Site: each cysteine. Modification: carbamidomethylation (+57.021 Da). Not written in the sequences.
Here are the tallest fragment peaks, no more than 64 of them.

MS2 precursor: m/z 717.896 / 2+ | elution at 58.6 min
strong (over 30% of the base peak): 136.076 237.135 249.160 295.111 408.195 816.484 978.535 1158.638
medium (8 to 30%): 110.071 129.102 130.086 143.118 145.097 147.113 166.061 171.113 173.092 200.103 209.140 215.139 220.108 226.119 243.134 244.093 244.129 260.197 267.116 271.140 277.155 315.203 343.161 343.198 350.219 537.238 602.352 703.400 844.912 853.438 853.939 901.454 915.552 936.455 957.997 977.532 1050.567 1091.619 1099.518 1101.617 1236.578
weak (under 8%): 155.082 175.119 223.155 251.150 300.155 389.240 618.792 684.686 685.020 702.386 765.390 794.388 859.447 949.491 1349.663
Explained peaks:
a2	249.16
Imm-Y	136.08
y11	1158.64
y7	816.48
y6	703.40
y1-H2O	129.10
y8	915.55
b2	277.16
y6-H2O(2+)	343.20
y1	147.11
y2	260.20
NVE internal	343.16
y10	1101.62
y5	602.35
GGE internal	244.09
y1-NH3	130.09
y3	389.24
Suggested sequence: YLGGEVLTNVEIK
Probability: 99%
Also possible: n/a
Mods: none | Theoretical neutral mass: 1433.7766 Da | Explained intensity: 40% | Backbone bonds with an ion: 9 of 12 | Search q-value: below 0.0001 | Taxon: Sulfurospirillum multivorans | Stretches of unproven order: Y1-L2, G4-E5, N9-V10

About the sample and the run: Organisms in this study: Sulfurospirillum multivorans and Sulfurospirillum cavolei NBRC 109482. Cells lysed by bead mill; crude extract run briefly into SDS gel, band excised, reduced, alkylated, trypsin digested, ZipTip desalted; nano-LC C18 90 min gradient, Orbitrap Fusion DDA with HCD. Conditions of this sample: material: cells; extract: crude extract, short SDS gel cleanup. Enzyme: trypsin. Note that the data were acquired on Orbitrap Fusion with HCD fragmentation.